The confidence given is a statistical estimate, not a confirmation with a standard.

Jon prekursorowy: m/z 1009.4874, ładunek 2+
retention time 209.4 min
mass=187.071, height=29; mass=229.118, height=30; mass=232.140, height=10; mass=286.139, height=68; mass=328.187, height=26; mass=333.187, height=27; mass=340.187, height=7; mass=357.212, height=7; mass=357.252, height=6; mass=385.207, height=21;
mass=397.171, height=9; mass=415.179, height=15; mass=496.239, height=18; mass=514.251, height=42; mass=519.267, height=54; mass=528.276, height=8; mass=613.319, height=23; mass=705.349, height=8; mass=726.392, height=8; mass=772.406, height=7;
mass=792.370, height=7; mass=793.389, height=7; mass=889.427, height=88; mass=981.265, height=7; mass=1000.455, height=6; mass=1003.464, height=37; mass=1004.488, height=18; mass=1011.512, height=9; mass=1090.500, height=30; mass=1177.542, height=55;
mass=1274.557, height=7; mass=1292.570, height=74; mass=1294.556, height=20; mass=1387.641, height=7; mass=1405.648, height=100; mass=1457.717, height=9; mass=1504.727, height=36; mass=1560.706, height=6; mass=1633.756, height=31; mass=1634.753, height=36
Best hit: GEVVEVLDSSNPSWWTGR 0.99
PTMs: none
Elemental formula: C89H132N24O30
Mass error: +3.0 ppm
Share of listed intensity explained: 87%
Protein: GRB2-related adapter protein 2 (GRAP2, O75791)
Location: 295-312
Protein's organism: Homo sapiens
Ions assigned:
- 187.071: b2+
- 229.118: int(EV)
- 232.140: y2+
- 286.139: b3+
- 328.187: int(EVV)
- 333.187: y3+
- 357.212: a4+
- 385.207: b4+
- 496.239: b5-H2O+
- 514.251: b5+
- 519.267: y4+
- 613.319: b6+
- 705.349: y5+
- 726.392: b7+
- 792.370: y6+
- 889.427: y7+
- 1003.464: y8+
- 1090.500: y9+
- 1177.542: y10+
- 1274.557: y11-H2O+
- 1292.570: y11+
- 1387.641: y12-H2O+
- 1405.648: y12+
- 1504.727: y13+
- 1633.756: y14+
- 1634.753: y14+ 13C

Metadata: The sample was taken from Homo sapiens. Recorded for this sample: material: peripheral blood mononuclear cell nuclear extract; treatment: none (nuclear proteome); extract: nuclear extract, FASP digest; method: label-free, UPS2 spike-in. Fragmentation technique: HCD.